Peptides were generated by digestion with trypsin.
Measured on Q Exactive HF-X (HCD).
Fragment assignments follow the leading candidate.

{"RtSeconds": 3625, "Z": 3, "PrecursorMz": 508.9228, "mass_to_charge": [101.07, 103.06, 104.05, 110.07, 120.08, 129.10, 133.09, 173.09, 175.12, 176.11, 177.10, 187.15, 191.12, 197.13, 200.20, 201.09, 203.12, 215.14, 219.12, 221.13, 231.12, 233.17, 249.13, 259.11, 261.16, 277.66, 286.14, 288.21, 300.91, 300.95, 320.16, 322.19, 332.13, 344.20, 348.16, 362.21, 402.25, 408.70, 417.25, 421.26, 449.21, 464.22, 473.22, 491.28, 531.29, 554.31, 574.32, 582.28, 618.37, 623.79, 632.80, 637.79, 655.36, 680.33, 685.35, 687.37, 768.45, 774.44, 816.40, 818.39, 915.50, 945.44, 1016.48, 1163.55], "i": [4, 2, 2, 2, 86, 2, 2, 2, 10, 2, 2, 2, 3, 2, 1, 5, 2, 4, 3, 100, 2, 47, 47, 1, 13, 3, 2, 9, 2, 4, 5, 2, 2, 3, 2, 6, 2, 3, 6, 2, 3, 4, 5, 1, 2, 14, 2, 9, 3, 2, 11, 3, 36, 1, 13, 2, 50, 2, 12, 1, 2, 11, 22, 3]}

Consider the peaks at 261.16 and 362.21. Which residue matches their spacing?
Measured gap 101.05 versus residue mass 101.05: a match to threonine (T).

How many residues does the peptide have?
Peptide length = 12 residues.

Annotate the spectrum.
- 175.12: y1 +R
- 288.21: y2 +L
- 417.25: y3 +E
- 554.31: y4 +H
- 277.66: y4²⁺
- 685.35: y5 +M
- 816.40: y6 +M
- 408.70: y6²⁺
- 945.44: y7 +E
- 473.22: y7²⁺
- 1016.48: y8 +A
- 1163.55: y9 +F
- 582.28: y9²⁺
- 632.80: y10²⁺ +T
- 261.16: b2 +FL
- 362.21: b3 +T
- 464.22: y7-H2O²⁺
- 623.79: y10-H2O²⁺
- 680.33: y11-H2O²⁺
- 344.20: b3-H2O
- 491.28: b4-H2O
- 233.17: a2
- 173.09: internal AE-CO
- 187.15: internal LT-CO
- 191.12: internal FA-CO
- 197.13: internal LT-H2O
- 201.09: internal AE
- 215.14: internal LT
- 219.12: internal FA
- 221.13: internal TF-CO
- 231.12: internal TF-H2O
- 249.13: internal TF
- 320.16: internal TFA
- 332.13: internal AEM
- 348.16: internal FAE
- 449.21: internal TFAE
- 104.05: immonium M
- 110.07: immonium H
- 120.08: immonium F

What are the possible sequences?
FLTFAEMMHELR [almost certain]

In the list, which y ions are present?
y1, y2, y3, y4, y5, y6, y7, y8, y9 and y10.

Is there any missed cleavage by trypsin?
No.